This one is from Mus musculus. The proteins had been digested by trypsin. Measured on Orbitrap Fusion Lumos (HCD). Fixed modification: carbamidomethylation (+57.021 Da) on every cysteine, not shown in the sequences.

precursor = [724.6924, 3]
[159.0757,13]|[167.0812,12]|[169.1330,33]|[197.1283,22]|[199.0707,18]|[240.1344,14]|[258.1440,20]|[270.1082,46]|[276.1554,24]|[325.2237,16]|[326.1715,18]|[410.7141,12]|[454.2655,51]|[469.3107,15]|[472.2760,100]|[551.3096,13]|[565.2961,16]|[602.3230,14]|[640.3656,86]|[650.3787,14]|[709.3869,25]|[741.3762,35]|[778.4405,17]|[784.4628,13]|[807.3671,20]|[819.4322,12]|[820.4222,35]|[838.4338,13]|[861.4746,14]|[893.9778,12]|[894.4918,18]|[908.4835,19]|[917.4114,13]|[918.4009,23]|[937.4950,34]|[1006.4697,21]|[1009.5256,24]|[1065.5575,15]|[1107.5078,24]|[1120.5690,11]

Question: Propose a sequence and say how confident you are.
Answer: ASEPVKEPVQTAQS[Phospho]PAPVEK
Estimated confidence: almost certain, 99%

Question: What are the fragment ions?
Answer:
276.1554 → y2
472.2760 → y4
640.3656 → y6
807.3671 → y7
1006.4697 → y9
1107.5078 → y10
159.0757 → b2
741.3762 → b7
838.4338 → b8
937.4950 → b9
1065.5575 → b10
258.1440 → y2-H2O
454.2655 → y4-H2O
709.3869 → y7-H3PO4
917.4114 → y8-H2O
918.4009 → y8-NH3
908.4835 → y9-H3PO4
1009.5256 → y10-H3PO4
893.9778 → y17-H3PO4(2+)
270.1082 → b3-H2O
820.4222 → b8-H2O
410.7141 → b8-H2O(2+)
169.1330 → int. PV-CO
197.1283 → int. PV
325.2237 → int. PVK
326.1715 → int. EPV

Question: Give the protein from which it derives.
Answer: SR-related and CTD-associated factor 8 (Scaf8, Q6DID3), residues 604 to 623.

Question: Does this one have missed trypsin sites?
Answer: Missed cleavage count: 1; located after K6.

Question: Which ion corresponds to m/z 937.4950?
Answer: The ion at m/z 937.4950 is b9, corresponding to the first 9 residues (ASEPVKEPV), charge 1+.

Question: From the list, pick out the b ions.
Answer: b2, b7, b8, b9 and b10.